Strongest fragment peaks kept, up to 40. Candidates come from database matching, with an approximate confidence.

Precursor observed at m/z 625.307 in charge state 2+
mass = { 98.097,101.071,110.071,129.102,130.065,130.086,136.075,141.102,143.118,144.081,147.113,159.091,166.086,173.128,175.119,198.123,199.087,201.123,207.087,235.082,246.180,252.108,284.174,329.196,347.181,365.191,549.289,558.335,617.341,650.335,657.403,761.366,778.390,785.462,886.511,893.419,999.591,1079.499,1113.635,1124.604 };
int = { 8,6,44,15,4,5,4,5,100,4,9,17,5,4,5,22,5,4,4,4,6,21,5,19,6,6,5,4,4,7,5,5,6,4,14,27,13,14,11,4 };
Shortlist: {"(cam)-LWDQTSSEVK": "probable"}
PTMs: carbamidomethylation on the N-terminus; Molecular formula: C54H84N14O20; Bond coverage: 7 of 9; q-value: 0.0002; Measured neutral mass: 1248.599 Da; Residues the ladder does not order: S6-E8
Annotated peaks: imm(Q) = 101.071; y(1)-H2O = 129.102; y(1)-NH3 = 130.086; a(1) = 143.118; y(1) = 147.113; imm(W) = 159.091; y(2) = 246.180; a(2) = 329.196; y(5) = 549.289; y(6) = 650.335; y(7)-NH3 = 761.366; y(7) = 778.390; y(8) = 893.419; y(9) = 1079.499

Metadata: Conditions of this sample: material: liver. Digestion: trypsin. Fragmentation type: HCD.